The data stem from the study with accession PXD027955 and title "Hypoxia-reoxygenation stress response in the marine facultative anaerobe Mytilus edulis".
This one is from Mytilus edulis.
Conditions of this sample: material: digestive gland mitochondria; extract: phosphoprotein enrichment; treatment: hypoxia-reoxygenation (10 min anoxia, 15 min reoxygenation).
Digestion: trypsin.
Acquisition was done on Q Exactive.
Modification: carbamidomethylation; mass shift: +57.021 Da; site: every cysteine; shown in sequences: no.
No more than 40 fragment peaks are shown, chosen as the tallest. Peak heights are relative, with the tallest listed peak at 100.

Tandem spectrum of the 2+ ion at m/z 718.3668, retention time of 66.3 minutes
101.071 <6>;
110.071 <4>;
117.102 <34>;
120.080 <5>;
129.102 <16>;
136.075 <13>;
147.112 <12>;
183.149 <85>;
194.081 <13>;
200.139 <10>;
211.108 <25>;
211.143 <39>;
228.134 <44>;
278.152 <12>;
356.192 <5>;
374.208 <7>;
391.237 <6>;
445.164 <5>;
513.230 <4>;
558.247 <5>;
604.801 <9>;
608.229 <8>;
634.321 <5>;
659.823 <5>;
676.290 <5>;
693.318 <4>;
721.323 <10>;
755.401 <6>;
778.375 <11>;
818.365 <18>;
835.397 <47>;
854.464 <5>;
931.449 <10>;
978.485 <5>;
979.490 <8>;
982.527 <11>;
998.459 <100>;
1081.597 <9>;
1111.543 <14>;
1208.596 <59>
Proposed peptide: VQPIYGGSNEIMK [99%]
Modifications: none | Calculated monoisotopic mass: 1434.7177 Da | Precursor error: +0.9 ppm | Precursor neutral mass: 1434.719 Da
Peaks accounted for: 147.112 y1; 278.152 y2; 391.237 y3; 634.321 y5; 778.375 y7; 835.397 y8; 998.459 y9; 1111.543 y10; 1208.596 y11; 604.801 y11 2+; 228.134 b2; 129.102 y1-H2O; 374.208 y3-NH3; 818.365 y8-NH3; 659.823 y12-H2O 2+; 211.108 b2-NH3; 200.139 a2; 183.149 internal PI-CO; 211.143 internal PI; 101.071 imm(Q); 136.075 imm(Y)